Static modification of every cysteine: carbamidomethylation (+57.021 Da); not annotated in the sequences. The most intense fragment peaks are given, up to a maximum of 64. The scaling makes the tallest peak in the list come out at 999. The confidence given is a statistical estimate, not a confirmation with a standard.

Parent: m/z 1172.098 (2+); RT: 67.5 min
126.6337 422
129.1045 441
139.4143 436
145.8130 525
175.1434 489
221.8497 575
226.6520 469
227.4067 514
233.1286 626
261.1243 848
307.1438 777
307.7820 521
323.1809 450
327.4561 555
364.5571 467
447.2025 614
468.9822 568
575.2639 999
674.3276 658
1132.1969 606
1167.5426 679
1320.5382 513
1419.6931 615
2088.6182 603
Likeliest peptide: (+26.02)-AYWQVHLDQVEVASGLTLCK (confidence 0.40)
Precursor neutral mass: 2342.181 Da
Peak annotations:
233.1286: a2
261.1243: b2
307.1438: y2
447.2025: b3
575.2639: b4
674.3276: b5
1167.5426: b9
1419.6931: y13

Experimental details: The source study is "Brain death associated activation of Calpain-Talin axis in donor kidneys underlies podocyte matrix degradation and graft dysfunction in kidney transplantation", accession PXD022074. The sample was obtained from Homo sapiens. Recorded for this sample: run type: fraction series; material: kidney cortex biopsy, pooled; fraction: gel slice 18. enzyme=trypsin. The mass spectrometer was Q Exactive HF.